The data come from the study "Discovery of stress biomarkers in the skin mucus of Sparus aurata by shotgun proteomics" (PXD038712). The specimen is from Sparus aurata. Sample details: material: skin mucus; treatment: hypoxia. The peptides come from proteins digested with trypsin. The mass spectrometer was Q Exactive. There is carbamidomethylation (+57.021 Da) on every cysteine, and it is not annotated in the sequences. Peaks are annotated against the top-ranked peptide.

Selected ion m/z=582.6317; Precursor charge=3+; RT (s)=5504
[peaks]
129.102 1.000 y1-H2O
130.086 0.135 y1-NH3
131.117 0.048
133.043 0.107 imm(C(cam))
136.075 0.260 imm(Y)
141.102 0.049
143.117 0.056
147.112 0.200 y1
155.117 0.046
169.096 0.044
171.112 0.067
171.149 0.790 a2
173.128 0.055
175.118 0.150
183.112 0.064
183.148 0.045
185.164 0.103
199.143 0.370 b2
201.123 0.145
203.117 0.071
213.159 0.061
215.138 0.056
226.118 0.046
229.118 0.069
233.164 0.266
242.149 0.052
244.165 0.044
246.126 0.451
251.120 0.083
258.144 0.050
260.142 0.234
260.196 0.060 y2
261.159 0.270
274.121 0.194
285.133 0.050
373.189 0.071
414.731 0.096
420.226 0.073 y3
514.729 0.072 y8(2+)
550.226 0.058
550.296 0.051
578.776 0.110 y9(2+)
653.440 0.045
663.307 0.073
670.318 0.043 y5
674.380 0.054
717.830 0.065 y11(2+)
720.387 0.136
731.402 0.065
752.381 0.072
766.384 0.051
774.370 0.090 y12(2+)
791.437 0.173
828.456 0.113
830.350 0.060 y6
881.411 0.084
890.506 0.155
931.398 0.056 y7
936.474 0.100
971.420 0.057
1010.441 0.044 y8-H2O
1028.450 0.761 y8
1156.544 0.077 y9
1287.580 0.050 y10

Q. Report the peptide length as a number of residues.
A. 14 amino acid residues.

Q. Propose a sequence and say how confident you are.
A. VVLFMKPTCSYCIK, 99%

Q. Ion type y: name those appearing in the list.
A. y1, y2, y3, y5, y6, y7, y8, y9, y10, y11 and y12.

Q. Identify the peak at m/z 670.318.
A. For m/z 670.318, the assignment is y5: the last 5 residues (SYCIK), charge 1+.

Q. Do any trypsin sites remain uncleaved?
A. Missed cleavages: none.

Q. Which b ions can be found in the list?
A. b2.